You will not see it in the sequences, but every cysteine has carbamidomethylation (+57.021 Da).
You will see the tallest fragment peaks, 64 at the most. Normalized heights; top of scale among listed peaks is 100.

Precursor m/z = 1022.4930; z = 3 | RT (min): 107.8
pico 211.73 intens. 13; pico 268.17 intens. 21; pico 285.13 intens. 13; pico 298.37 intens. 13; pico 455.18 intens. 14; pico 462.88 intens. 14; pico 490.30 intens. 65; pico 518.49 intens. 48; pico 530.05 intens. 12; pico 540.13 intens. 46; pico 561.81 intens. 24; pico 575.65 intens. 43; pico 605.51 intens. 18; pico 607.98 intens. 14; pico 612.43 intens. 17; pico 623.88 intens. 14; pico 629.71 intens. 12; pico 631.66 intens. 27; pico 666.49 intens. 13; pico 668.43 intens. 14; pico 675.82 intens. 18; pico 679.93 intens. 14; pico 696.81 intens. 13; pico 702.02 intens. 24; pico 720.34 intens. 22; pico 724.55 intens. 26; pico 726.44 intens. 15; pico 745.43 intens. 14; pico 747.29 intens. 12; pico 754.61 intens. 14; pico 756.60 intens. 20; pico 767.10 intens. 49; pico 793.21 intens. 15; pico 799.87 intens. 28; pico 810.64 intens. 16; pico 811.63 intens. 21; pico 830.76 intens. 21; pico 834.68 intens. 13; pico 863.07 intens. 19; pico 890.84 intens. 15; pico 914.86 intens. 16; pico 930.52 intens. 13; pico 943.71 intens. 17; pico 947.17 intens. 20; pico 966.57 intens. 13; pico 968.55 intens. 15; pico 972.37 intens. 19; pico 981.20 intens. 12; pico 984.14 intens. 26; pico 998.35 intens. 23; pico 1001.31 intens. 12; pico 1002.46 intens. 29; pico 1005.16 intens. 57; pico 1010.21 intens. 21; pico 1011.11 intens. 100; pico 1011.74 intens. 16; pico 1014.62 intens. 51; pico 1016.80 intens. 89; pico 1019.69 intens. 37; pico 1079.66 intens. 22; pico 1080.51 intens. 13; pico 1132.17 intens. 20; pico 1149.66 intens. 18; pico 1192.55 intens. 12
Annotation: {"490.30": "y4", "605.51": "y5", "720.34": "y6", "1192.55": "y10", "724.55": "b6", "811.63": "b7", "455.18": "b8²⁺", "540.13": "b10²⁺", "1149.66": "b11", "575.65": "b11²⁺", "767.10": "b15²⁺", "1079.66": "y9 or y20²⁺", "1016.80": "p-H2O³⁺"}
Matches:
- VCHDVISPIGAIVNGLEVLEDDDDPSMR (confidence 90%)
Calculated mass: 3064.4482 Da | Source protein: Histidine phosphotransferase (KEC54_08820, A0A1P8QWJ2) | Location: 22-49

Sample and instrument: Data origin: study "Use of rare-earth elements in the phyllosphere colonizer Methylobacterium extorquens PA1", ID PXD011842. Biological source: Methylorubrum extorquens PA1. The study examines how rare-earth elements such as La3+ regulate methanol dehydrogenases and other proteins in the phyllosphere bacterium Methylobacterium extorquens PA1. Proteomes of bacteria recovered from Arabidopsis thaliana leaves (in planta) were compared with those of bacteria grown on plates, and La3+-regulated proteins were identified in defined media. Sample conditions: strain: PA1; material: bacterial cells. Digest: trypsin. Which instrument and fragmentation? Orbitrap Fusion and HCD. Expect fragment mass errors of up to 0.5 m/z.